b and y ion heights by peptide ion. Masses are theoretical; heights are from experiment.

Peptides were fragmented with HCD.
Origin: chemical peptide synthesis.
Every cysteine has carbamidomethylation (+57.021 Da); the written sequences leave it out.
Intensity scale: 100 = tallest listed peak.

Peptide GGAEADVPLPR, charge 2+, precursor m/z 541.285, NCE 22
186.087; 12 (b3)
272.172; 12 (y2)
315.130; 19 (b4)
385.256; 3 (y3)
386.167; 17 (b5)
448.745; 6 (y8 2+)
482.309; 100 (y4)
484.264; 5 (y9 2+)
501.194; 12 (b6)
581.377; 20 (y5)
600.262; 44 (b7)
696.404; 47 (y6)
767.441; 43 (y7)
810.399; 6 (b9)
896.484; 8 (y8)

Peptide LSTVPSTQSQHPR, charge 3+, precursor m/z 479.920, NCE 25
201.123; 7 (b2)
272.172; 4 (y2)
302.171; 2 (b3)
401.239; 1 (b4)
409.231; 1 (y3)
427.217; 2 (y7 2+)
470.733; 2 (y8 2+)
519.260; 100 (y9 2+)
568.794; 7 (y10 2+)
619.318; 10 (y11 2+)
624.321; 2 (y5)
662.834; 12 (y12 2+)
752.380; 1 (y6)
853.427; 1 (y7)
940.460; 1 (y8)
1037.512; 5 (y9)

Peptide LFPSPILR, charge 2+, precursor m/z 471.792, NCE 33
175.119; 8 (y1)
249.674; 14 (y4 2+)
261.160; 7 (b2)
288.203; 2 (y2)
293.190; 2 (y5 2+)
341.716; 20 (y6 2+)
401.287; 3 (y3)
415.250; 1 (y7 2+)
498.340; 51 (y4)
585.372; 23 (y5)
682.425; 100 (y6)
829.493; 2 (y7)

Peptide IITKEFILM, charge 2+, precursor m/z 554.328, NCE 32
150.058; 95 (y1)
227.175; 34 (b2)
263.142; 58 (y2)
328.223; 6 (b3)
366.718; 2 (b6 2+)
456.318; 6 (b4)
523.295; 3 (y4)
585.361; 18 (b5)
732.429; 100 (b6)
780.432; 6 (y6)
845.513; 84 (b7)
881.480; 47 (y7)
958.597; 13 (b8)
994.564; 9 (y8)

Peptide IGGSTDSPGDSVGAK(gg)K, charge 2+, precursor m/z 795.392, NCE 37
147.113; 9 (y1)
171.113; 19 (b2)
228.134; 18 (b3)
315.166; 7 (b4)
389.251; 66 (y2)
460.288; 27 (y3)
486.759; 12 (y9 2+)
517.309; 76 (y4)
530.275; 5 (y10 2+)
531.241; 7 (b6)
616.378; 17 (y5)
618.273; 2 (b7)
703.410; 33 (y6)
818.437; 10 (y7)
875.458; 22 (y8)
972.511; 100 (y9)
1059.543; 30 (y10)
1174.570; 14 (y11)
1275.618; 7 (y12)
1362.650; 3 (y13)
1476.693; 5 (y15)

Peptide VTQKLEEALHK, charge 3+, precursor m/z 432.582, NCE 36
147.113; 32 (y1)
201.123; 19 (b2)
284.172; 100 (y2)
397.256; 23 (y3)
420.235; 5 (y7 2+)
468.293; 29 (y4)
484.282; 17 (y8 2+)
597.336; 28 (y5)
598.835; 6 (y10 2+)
699.404; 1 (b6)
726.378; 48 (y6)
839.462; 85 (y7)
967.557; 41 (y8)

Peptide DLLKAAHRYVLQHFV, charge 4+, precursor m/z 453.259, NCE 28
118.086; 6 (y1)
229.118; 7 (b2)
265.155; 7 (y2)
400.221; 2 (y9 3+)
447.579; 2 (y11 3+)
453.269; 100 (b8 2+)
470.273; 1 (b12 3+)
490.277; 7 (y12 3+)
515.960; 8 (b13 3+)
527.972; 33 (y13 3+)
530.272; 2 (y4)
531.298; 1 (y8 2+)
534.801; 1 (b9 2+)
564.983; 1 (b14 3+)
565.667; 3 (y14 3+)
584.335; 3 (b10 2+)
599.828; 4 (y9 2+)
635.346; 2 (y10 2+)
640.877; 2 (b11 2+)
670.865; 13 (y11 2+)
704.907; 14 (b12 2+)
734.912; 2 (y12 2+)
742.425; 2 (y6)
773.436; 3 (b13 2+)